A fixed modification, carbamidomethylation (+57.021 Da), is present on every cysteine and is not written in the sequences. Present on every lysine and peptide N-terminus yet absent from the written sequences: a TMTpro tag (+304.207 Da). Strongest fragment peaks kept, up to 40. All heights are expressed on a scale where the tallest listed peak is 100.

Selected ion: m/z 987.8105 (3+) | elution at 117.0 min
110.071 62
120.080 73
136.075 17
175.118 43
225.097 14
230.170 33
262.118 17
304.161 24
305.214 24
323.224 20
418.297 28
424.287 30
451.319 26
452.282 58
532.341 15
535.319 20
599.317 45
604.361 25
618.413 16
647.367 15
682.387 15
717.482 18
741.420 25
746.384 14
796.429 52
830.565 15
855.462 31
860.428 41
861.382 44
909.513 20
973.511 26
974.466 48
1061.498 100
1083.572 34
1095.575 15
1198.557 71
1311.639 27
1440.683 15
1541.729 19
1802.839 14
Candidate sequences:
1. FM[Oxidation]FNIADGGFTELHSLWQNEER: 99%
Modifications: oxidation on M2
Chemical formula: C127[13C]7H194N32[15N]2O40S
Species: Mus musculus
Peak assignments:
y8	1061.498
imm. F	120.080
y9	1198.557
imm. H	110.071
b1	452.282
b4-CH4SO	796.429
y7	974.466
b2	599.317
y6	861.382
y1	175.118
b4	860.428
a1	424.287
y10	1311.639
b5	973.511
y2	304.161
tag ion	305.214
b5-CH4SO	909.513
b2-CH4SO	535.319
y12	1541.729
int FN	262.118
y11	1440.683
b3-CH4SO	682.387
b7-CH4SO	1095.575
int HS	225.097
y15	1802.839
b3	746.384

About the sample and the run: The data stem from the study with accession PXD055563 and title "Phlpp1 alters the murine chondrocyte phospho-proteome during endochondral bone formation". Sampled organism(s): Mus musculus. Experimental condition: material: chondrocytes; extract: total protein (unenriched); fraction: 10. Digested with trypsin. The data come from Orbitrap Fusion Lumos.